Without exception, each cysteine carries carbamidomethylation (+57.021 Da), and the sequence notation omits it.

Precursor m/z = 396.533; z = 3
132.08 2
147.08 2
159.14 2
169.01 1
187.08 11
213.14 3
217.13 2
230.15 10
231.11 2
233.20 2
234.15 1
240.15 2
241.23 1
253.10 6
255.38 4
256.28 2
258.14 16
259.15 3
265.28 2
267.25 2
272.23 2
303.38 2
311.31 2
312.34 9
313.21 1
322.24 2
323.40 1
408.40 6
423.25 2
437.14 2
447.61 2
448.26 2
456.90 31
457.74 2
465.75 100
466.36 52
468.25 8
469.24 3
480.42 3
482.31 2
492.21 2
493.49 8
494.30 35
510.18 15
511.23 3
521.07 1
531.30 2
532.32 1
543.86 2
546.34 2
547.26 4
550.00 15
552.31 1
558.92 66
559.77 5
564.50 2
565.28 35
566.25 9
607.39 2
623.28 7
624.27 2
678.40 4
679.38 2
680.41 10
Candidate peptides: {"AWDHLPSFSK": 0.99}
Mods: none | Calculated monoisotopic mass: 1186.5771 Da | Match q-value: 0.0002 | Neutral mass: 1186.577 Da | Order not shown by the fragments: S7-K10
Peak labels: 187.08 b3^2; 230.15 a2; 258.14 b2; 312.34 b5^2; 408.40 y7^2; 456.90 y8-H2O^2; 465.75 y8^2; 468.25 y4; 469.24 y4 iso1; 510.18 b4; 511.23 b4 iso1; 547.26 y5-H2O; 550.00 y9-H2O^2; 558.92 y9^2; 565.28 y5; 566.25 y5 iso1; 623.28 b5; 624.27 b5 iso1; 678.40 y6; 679.38 y6 iso1

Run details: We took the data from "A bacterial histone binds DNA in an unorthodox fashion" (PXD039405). Digestion: trypsin. MS/MS fragmentation: CID. Expect fragment mass errors of up to 0.5 m/z.